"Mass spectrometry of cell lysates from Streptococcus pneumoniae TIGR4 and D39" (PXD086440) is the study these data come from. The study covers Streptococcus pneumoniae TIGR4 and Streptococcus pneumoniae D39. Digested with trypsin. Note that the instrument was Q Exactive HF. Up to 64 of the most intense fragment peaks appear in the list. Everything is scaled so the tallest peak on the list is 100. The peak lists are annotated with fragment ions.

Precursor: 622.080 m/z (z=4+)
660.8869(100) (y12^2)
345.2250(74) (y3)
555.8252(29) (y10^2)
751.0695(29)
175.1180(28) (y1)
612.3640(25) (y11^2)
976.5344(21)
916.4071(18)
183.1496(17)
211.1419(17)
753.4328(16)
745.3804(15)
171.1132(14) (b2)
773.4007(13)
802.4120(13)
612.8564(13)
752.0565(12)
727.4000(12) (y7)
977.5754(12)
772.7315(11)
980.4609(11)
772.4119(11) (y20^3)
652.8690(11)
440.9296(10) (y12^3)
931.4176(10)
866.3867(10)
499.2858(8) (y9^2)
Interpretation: AVEM[+15.9949]DRFDGKPLINRPVADGIR 90%
Explained intensity: 55%
Bond coverage: 8 of 21
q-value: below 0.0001
Protein's organism: Streptococcus pneumoniae
Observed mass: 2484.291 Da
Order not shown by the fragments: A1-V2, E3-K10, N14-R15, P16-D19, G20-I21